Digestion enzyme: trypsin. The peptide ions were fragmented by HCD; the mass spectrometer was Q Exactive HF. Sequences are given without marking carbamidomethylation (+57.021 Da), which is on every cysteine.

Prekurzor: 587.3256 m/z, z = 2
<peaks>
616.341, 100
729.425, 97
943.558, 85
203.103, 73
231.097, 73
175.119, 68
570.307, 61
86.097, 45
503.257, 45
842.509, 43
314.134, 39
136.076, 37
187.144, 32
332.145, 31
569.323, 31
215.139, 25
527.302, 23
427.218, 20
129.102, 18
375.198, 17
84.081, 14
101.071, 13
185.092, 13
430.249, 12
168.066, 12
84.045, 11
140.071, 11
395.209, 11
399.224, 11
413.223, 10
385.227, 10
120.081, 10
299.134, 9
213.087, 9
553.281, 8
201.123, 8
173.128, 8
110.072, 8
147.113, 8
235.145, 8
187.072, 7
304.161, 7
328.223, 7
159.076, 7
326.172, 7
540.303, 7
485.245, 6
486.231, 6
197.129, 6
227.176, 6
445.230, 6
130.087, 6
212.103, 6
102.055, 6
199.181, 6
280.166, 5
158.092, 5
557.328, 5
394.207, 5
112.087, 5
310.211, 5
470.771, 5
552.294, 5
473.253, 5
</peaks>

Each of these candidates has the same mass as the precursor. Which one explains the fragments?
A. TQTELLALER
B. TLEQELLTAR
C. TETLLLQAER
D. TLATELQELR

Option C. Totals of matched b and y ions: 2 for A, 2 for B, 11 for C and 2 for D.

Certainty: 0.99
Interpreted peaks: 175.12 (y1); 304.16 (y2); 375.20 (y3); 503.26 (y4); 616.34 (y5); 729.43 (y6); 842.51 (y7); 943.56 (y8); 231.10 (b2); 332.15 (b3); 445.23 (b4); 158.09 (y1-NH3); 485.25 (y4-H2O); 486.23 (y4-NH3); 213.09 (b2-H2O); 314.13 (b3-H2O); 427.22 (b4-H2O); 540.30 (b5-H2O); 203.10 (a2); 187.14 (internal TL-CO); 197.13 (internal TL-H2O); 199.18 (internal LL-CO); 215.14 (internal TL); 227.18 (internal LL); 310.21 (internal TLL-H2O); 328.22 (internal TLL); 84.05 (E-H2O immonium); 86.10 (L/I immonium); 101.07 (Q immonium); 102.06 (E immonium); 112.09 (R-NH3 immonium)